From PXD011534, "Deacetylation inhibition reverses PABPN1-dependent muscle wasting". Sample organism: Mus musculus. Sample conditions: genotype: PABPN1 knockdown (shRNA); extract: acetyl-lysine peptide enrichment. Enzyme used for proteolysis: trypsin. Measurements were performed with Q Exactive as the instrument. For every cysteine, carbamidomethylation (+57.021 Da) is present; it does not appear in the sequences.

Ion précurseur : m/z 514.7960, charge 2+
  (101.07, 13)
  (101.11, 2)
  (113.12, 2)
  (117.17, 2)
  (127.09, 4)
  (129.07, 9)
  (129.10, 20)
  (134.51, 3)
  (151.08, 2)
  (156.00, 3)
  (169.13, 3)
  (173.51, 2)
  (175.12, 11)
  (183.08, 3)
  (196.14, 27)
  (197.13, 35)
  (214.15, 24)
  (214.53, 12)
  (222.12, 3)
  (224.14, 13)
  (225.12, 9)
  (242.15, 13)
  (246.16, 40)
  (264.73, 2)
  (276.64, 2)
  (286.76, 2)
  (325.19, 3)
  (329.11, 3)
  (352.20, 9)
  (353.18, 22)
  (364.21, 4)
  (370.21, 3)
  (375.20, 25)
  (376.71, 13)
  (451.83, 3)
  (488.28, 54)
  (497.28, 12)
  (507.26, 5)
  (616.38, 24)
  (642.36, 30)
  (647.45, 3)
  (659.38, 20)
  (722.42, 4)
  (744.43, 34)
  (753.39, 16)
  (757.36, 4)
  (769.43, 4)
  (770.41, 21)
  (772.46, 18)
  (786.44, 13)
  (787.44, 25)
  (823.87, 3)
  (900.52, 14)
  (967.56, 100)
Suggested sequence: QIQK[Carbamyl]LEAR [0.45]; or QLQK[Carbamyl]LEAR [0.45]
The I/L forms fit the peaks equally well.
Fragment annotation, taking the likeliest candidate:
175.12: y(1)
246.16: y(2)
375.20: y(3)
488.28: y(4)
659.38: y(5)
787.44: y(6)
900.52: y(7)
242.15: b(2)
370.21: b(3)
642.36: y(5)-NH3
769.43: y(6)-H2O
770.41: y(6)-NH3
224.14: b(2)-H2O
225.12: b(2)-NH3
352.20: b(3)-H2O
353.18: b(3)-NH3
101.07: a(1)
214.15: a(2)